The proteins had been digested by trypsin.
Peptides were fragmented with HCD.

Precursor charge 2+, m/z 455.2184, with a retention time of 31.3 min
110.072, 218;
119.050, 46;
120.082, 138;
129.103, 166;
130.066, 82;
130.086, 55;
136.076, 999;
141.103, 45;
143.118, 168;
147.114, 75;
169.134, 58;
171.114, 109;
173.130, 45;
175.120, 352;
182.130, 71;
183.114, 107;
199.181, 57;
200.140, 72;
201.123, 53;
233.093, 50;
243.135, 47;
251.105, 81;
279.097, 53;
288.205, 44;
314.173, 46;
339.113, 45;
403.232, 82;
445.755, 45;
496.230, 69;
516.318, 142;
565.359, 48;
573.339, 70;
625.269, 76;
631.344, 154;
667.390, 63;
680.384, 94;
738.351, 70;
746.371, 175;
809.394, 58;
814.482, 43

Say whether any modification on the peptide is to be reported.
Yes, namely deamidation on N2.

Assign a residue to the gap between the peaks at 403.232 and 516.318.
The gap is 113.086, which matches leucine or isoleucine (L/I), residue mass 113.084.

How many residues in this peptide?
Number of residues: 7.

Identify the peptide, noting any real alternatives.
YN[+0.9840]DLLDR (prob. 85%); alternatively YDDIVER (prob. 10%)
More than one peptide fits the precursor and some of the fragments.

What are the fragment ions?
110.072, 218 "unknown";
119.050, 46 "unknown";
120.082, 138 "unknown";
129.103, 166 "unknown";
130.066, 82 "unknown";
130.086, 55 "unknown";
136.076, 999 "imm Y";
141.103, 45 "unknown";
143.118, 168 "unknown";
147.114, 75 "unknown";
169.134, 58 "unknown";
171.114, 109 "unknown";
173.130, 45 "unknown";
175.120, 352 "y1";
182.130, 71 "unknown";
183.114, 107 "unknown";
199.181, 57 "unknown";
200.140, 72 "unknown";
201.123, 53 "unknown";
233.093, 50 "unknown";
243.135, 47 "unknown";
251.105, 81 "a2";
279.097, 53 "b2";
288.205, 44 "unknown";
314.173, 46 "unknown";
339.113, 45 "unknown";
403.232, 82 "y3";
445.755, 45 "unknown";
496.230, 69 "unknown";
516.318, 142 "y4";
565.359, 48 "unknown";
573.339, 70 "unknown";
625.269, 76 "unknown";
631.344, 154 "y5";
667.390, 63 "unknown";
680.384, 94 "unknown";
738.351, 70 "unknown";
746.371, 175 "y6";
809.394, 58 "unknown";
814.482, 43 "unknown"

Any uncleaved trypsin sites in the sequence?
None.